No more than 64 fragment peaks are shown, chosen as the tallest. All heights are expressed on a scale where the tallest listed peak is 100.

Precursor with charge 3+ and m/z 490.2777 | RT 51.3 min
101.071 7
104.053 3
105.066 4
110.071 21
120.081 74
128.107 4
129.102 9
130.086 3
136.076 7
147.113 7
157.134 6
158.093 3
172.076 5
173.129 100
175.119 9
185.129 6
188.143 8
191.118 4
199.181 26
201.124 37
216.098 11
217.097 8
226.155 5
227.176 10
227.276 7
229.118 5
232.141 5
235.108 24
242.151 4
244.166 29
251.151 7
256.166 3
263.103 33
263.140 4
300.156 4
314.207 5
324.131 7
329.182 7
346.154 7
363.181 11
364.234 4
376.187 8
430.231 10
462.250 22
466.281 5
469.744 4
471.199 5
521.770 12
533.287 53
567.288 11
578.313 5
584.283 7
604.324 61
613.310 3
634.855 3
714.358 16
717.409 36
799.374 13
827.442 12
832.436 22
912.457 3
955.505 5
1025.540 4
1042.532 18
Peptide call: SLLLSQLFHGEPK
Estimated probability: 0.50
Runners-up: SLILSQLFHGEPK, 0.50
Mass alone cannot separate the I and L versions.
Matched peaks under the best match:
101.071 imm. Q
110.071 imm. H
120.081 imm. F
129.102 y1-H2O
130.086 y1-NH3
147.113 y1
173.129 a2
199.181 LL-CO internal
201.124 b2
216.098 SQ internal
226.155 y2-H2O
227.176 LL internal
242.151 QL internal
244.166 y2
314.207 b3
324.131 HGE internal
329.182 LSQ internal
430.231 y4
469.744 y8-NH3++
471.199 FHGE internal
521.770 y9++
567.288 y5
578.313 y10++
604.324 b11-H2O++
634.855 y11++
714.358 y6
827.442 y7
955.505 y8
1042.532 y9

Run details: Proteolysis was carried out with trypsin. These are HCD spectra.